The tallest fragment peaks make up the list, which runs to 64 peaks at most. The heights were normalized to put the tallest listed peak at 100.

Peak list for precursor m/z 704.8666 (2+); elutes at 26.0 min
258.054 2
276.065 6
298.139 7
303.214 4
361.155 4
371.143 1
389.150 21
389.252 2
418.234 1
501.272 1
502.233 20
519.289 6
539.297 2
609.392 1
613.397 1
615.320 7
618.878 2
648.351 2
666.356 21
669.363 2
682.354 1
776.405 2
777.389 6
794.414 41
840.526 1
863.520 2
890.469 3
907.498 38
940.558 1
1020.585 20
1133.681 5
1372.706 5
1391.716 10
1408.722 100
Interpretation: (fo)-SC(cam)LLLQFTDKR
Certainty: 85%
Molecular formula: C61H101N17O19S | Bond coverage: 7 of 10 | Stretches of unproven order: S1-C2, T8-D9, K10-R11
Explained peaks: 303.214: y2 | 519.289: y4 | 666.356: y5 | 794.414: y6 | 907.498: y7 | 1020.585: y8 | 1133.681: y9 | 276.065: b2 | 389.150: b3 | 502.233: b4 | 615.320: b5 | 501.272: y4-H2O | 648.351: y5-H2O | 776.405: y6-H2O | 777.389: y6-NH3 | 890.469: y7-NH3 | 258.054: b2-H2O | 371.143: b3-H2O | 361.155: a3 | 1408.722: prec

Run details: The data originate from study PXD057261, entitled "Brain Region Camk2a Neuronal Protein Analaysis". The biological material was derived from Mus musculus. Recorded for this sample: extract: BONCAT-labelled protein enrichment (DBCO beads). The proteins had been digested by trypsin. The spectra were recorded on timsTOF Pro.